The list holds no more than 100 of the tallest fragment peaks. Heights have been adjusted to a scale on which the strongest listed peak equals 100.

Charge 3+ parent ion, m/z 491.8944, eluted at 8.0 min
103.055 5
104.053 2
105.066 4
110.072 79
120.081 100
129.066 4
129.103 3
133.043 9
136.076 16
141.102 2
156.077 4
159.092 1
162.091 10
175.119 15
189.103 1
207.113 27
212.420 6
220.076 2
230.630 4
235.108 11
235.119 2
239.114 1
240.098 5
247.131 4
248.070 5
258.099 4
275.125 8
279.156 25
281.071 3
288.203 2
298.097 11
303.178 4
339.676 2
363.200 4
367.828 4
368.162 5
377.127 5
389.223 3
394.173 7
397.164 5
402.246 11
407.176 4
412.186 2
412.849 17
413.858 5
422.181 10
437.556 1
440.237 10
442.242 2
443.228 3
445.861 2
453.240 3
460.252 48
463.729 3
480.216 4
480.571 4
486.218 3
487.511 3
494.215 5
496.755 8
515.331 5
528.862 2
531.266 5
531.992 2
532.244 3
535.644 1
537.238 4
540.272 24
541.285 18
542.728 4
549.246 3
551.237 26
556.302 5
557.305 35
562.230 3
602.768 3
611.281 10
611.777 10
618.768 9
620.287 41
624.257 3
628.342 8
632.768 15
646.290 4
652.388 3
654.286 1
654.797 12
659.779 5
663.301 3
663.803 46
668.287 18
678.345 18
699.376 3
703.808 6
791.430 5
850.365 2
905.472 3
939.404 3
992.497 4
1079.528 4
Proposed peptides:
- FSC(+57.02)SSNLHTHQR (almost certain, 99%)
Error: +2.4 ppm
Intensity explained: 52%
Backbone bonds with an ion: 11 of 11
Source protein: Zinc finger protein 235 (ZNF235, Q14590)
Neutral mass: 1472.661 Da
Order not shown by the fragments: none
Fragment annotation: {"110.072": "imm H", "120.081": "imm F", "133.043": "imm C(cam)", "175.119": "y1", "207.113": "a2", "220.076": "SC(+57.02)-28 internal", "235.108": "b2", "239.114": "HT internal", "248.070": "SC(+57.02) internal", "303.178": "y2", "339.676": "y5^2", "377.127": "b3-18", "413.858": "y10^3", "440.237": "y3", "453.240": "y7^2", "486.218": "prec-17^3", "496.755": "y8^2", "531.266": "y9-18^2", "540.272": "y9^2", "541.285": "y4", "611.281": "y10-18^2", "611.777": "y10-17^2", "620.287": "y10^2", "654.797": "y11-18^2", "663.803": "y11^2", "678.345": "y5", "791.430": "y6", "905.472": "y7", "992.497": "y8", "1079.528": "y9"}

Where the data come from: Origin (species): Homo sapiens. Recorded for this sample: strain: U2OS; material: cells; method: Q Exactive HF; fraction: F5. The sample was digested using trypsin. The spectra were recorded with HCD fragmentation.